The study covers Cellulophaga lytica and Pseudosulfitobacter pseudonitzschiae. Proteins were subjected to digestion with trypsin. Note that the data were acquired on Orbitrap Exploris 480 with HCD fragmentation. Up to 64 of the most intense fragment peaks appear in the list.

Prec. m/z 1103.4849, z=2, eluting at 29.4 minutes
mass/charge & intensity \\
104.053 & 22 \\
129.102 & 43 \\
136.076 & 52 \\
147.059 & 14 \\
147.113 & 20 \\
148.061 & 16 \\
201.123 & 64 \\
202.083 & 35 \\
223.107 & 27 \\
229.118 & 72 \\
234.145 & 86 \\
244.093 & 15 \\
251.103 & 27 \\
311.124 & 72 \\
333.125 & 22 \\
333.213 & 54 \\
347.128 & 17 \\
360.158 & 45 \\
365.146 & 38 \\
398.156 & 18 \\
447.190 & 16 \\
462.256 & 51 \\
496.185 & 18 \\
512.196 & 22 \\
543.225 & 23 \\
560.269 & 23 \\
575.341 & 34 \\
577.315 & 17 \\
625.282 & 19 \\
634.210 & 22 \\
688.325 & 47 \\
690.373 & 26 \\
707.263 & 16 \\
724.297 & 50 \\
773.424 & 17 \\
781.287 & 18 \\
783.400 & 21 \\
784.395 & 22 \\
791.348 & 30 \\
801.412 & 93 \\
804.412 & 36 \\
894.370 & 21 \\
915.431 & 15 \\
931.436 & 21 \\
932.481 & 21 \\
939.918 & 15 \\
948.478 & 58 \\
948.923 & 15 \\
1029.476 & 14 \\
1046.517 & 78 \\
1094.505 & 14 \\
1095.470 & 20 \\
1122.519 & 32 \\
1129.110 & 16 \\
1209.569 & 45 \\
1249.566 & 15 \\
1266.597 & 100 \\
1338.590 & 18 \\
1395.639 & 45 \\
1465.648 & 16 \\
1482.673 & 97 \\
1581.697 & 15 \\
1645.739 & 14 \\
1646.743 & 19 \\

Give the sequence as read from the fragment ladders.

The precursor m/z of 1103.4849 at charge 2+ translates to a neutral mass of 2204.955 Da.

y ions, from the C-terminus, starting at water plus a proton (19.018):
y1 147.113: +128.095 = K
y2 234.145: +87.032 = S
y3 333.213: +99.068 = V
y4 462.256: +129.043 = E
y5 575.341: +113.085 = L/I
y6 690.373: +115.032 = D
y7 804.412: +114.039 = N
y9 1046.517: +242.105 = a gap that may be N + Q (this step gives no order)
y10 1209.569: +163.052 = Y
y11 1266.597: +57.028 = G
y12 1395.639: +129.042 = E
y13 1482.673: +87.034 = S
y14 1645.739: +163.066 = Y
End of the y ladder to MH+: 560.22 = a gap, left open

b ions: N-terminus first, starting mass one proton (1.007):
b2 229.118: +228.111 = a gap that may be D + L/I, or E + V, or M + P (this step gives no order)
b3 360.158: +131.040 = M
b4 447.190: +87.032 = S
b6 724.297: +277.107 = a gap that may be N + Y (this step gives no order)

Across the two ladders, b 447.190 to the complement of y 1645.739: 114.04 = N

Combined: [228.111]MSNYSEGY[242.105]NDLEVSK. These steps give only the mass of each gap. L = Leu or Ile.

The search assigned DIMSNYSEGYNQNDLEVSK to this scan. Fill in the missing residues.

228.111 = DI (calculated 228.111)
242.105 = NQ (calculated 242.102)
Its calculated mass is 2204.953 Da, and the precursor gives 2204.955.

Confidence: 99%
Peak assignments:
y1	147.113
y2	234.145
y3	333.213
y4	462.256
y5	575.341
y6	690.373
y7	804.412
y9	1046.517
y10	1209.569
y11	1266.597
y12	1395.639
y13	1482.673
y14	1645.739
b2	229.118
b3	360.158
b4	447.190
b6	724.297
y1-H2O	129.102
y9-NH3	1029.476
y11-NH3	1249.566
y11-NH3²⁺	625.282
y13-NH3	1465.648
b5-H2O	543.225
a2	201.123
internal SN	202.083
internal YS-CO	223.107
internal YS	251.103
internal MSN	333.125
internal SNY	365.146
internal MSNY	496.185
imm. M	104.053
imm. Y	136.076
y14 iso1	1646.743